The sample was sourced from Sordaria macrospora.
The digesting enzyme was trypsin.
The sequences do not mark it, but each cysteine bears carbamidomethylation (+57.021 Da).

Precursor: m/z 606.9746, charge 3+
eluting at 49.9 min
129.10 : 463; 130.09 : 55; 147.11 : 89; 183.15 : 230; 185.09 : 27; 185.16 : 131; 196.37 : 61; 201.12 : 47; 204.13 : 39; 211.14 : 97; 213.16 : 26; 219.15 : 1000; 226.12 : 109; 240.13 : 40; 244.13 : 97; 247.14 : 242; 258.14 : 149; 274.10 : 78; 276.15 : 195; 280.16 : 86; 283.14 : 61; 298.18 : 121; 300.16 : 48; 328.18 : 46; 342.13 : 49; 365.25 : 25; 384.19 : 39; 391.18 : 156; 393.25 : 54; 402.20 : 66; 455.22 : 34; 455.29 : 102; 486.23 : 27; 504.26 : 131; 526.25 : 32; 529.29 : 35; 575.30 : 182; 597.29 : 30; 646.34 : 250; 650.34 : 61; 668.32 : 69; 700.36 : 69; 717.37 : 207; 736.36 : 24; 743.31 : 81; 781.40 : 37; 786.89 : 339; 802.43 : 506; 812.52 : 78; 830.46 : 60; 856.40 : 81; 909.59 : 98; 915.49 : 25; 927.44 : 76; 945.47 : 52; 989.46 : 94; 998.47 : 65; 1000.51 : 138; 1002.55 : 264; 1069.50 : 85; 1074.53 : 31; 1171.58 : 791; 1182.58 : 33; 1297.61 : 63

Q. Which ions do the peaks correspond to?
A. 147.11 -> y1 +K; 276.15 -> y2 +E; 391.18 -> y3 +D; 504.26 -> y4 +I; 575.30 -> y5 +A; 646.34 -> y6 +A; 717.37 -> y7 +A; 830.46 -> y8 +L; 1074.53 -> y10 +ED; 1171.58 -> y11 +P; 650.34 -> y12²⁺ +K; 736.36 -> y14²⁺ +GD; 786.89 -> y15²⁺ +T; 247.14 -> b2 +FV; 989.46 -> b9; 129.10 -> y1-H2O; 130.09 -> y1-NH3; 258.14 -> y2-H2O; 700.36 -> y7-NH3; 486.23 -> b9-H2O²⁺; 219.15 -> a2; 201.12 -> int(VT); 244.13 -> int(DK); 274.10 -> int(TGD); 300.16 -> int(DLA); 342.13 -> int(PED); 402.20 -> int(TGDK); 455.22 -> int(PEDL); 526.25 -> int(PEDLA); 597.29 -> int(PEDLAA)

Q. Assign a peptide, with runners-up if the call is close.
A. FVTGDKPEDLAAAIDEK 99%

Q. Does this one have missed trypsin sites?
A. No missed cleavages.